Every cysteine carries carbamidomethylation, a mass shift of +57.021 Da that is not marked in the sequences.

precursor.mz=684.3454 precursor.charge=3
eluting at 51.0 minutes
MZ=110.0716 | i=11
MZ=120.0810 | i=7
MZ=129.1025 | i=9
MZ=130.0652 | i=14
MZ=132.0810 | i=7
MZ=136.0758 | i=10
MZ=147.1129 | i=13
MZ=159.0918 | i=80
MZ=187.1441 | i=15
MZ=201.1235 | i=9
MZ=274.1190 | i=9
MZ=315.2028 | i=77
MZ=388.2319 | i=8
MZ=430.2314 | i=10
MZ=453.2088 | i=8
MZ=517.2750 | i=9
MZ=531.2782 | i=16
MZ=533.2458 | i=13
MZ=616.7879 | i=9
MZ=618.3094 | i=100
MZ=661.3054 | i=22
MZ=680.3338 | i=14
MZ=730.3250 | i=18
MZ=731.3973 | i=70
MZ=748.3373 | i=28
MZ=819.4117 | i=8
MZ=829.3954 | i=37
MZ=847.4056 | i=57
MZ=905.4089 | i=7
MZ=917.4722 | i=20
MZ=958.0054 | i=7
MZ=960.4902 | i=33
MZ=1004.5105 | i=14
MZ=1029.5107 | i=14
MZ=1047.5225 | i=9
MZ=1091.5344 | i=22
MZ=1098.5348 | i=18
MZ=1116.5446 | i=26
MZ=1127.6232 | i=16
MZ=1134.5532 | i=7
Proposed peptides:
  (-17.03)-QANVHQSVISSWLSTDPAK (confident)
PTMs: cyclisation to pyroglutamate on the N-terminus | Chemical formula: C90H139N25O30 | Theoretical neutral mass: 2050.0120 Da | Precursor mass error: +1.2 ppm | Bond coverage: 13 of 18 | From protein: Nucleoporin Nup43 (NUP43, Q8NFH3) | Taxon: Homo sapiens | Order not shown by the fragments: Q1-H5, P17-A18
Annotated peaks: y6 = 618.31, imm. W = 159.09, y3 = 315.20, y7 = 731.40, b8 = 847.41, b8-18 = 829.40, b9 = 960.49, b7 = 748.34, b11-18 = 1116.54, b6 = 661.31, y10 = 1091.53, y8 = 917.47, b7-18 = 730.33, y5 = 531.28, b10-18 = 1029.51, y9 = 1004.51, b5 = 533.25, y1 = 147.11, imm. H = 110.07, y4 = 430.23, internal SW = 274.12, b10 = 1047.52, y2-17 = 201.12, y1-18 = 129.10, y15-18^2 = 819.41, b11 = 1134.55

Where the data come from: The sample under study is from Homo sapiens. Fragmentation mode: HCD.